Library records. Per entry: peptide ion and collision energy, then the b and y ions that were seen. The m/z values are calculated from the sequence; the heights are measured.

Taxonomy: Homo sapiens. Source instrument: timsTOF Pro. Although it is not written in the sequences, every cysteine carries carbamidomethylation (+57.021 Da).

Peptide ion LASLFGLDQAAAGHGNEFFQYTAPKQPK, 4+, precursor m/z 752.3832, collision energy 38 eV
"272.16","49" b3
"299.19","83" y5++
"385.24","59" b4
"532.31","82" b5
"597.37","100" y5
"668.41","55" y6
"702.42","38" b7
"769.46","23" y7
"896.44","30" y15++
"932.52","32" y8
"960.47","60" y17++
"995.99","63" y18++
"1031.51","58" y19++
"1060.58","53" y9
"1095.54","46" y20++
"1153.05","66" y21++
"1207.65","51" y10
"1238.11","68" y23++
"1311.64","52" y24++

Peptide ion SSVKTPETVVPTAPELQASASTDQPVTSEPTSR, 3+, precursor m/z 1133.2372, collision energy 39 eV
"460.25","67" y4
"589.29","31" y5
"676.33","72" y6
"777.37","61" y7
"929.49","47" b9
"1028.56","100" b10
"1051.01","74" y20++
"1213.11","92" b24++
"1361.69","62" b27++

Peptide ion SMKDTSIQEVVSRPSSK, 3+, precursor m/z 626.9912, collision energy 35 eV
"462.20","73" b4
"558.80","100" y10++
"563.25","69" b5
"650.28","89" b6
"658.86","83" y12++
"661.36","48" y6
"760.43","80" y7
"763.37","33" b7
"766.90","57" y14++
"830.95","77" y15++
"859.50","50" y8
"891.42","33" b8
"988.54","69" y9
"1020.47","40" b9
"1116.60","67" y10